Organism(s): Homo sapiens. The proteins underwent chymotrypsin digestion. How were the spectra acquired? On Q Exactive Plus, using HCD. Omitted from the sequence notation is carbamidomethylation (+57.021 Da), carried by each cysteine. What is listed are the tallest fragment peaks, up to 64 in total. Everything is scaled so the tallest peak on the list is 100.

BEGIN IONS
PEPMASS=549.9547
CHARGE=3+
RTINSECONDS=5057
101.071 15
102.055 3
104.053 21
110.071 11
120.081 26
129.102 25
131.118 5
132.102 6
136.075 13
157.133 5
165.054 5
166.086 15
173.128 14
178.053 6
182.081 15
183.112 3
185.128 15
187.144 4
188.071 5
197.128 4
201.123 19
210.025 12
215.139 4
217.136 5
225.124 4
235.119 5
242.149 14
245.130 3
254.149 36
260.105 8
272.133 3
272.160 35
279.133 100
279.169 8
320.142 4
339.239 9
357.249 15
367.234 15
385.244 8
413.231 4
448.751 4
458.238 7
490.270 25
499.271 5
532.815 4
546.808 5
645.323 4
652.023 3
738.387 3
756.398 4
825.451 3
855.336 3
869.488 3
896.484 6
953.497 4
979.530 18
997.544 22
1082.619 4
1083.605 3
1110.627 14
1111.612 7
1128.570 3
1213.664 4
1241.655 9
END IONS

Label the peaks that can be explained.
m/z 182.08: y1
m/z 279.13: y2
m/z 242.15: b2
m/z 825.45: b7
m/z 413.23: b7++
m/z 896.48: b8
m/z 448.75: b8++
m/z 997.54: b9
m/z 499.27: b9++
m/z 1110.63: b10
m/z 1241.66: b11
m/z 225.12: b2-NH3
m/z 979.53: b9-H2O
m/z 490.27: b9-H2O++
m/z 546.81: b10-H2O++
m/z 1213.66: a11
m/z 187.14: int(TI-CO)
m/z 197.13: int(TI-H2O)
m/z 215.14: int(TI)
m/z 217.14: int(IM-CO)
m/z 245.13: int(IM)
m/z 260.11: int(MQ)
m/z 272.13: int(RD)
m/z 101.07: imm. Q
m/z 104.05: imm. M
m/z 136.08: imm. Y

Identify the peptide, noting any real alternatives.
#1 LQIQRDAATIMQPY | confident

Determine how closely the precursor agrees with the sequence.
m/z (calc) = 549.9556; error = -1.7 ppm.

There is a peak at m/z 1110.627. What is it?
Peak at m/z 1110.627, assigned b10: the first 10 residues (LQIQRDAATI), charge 1+.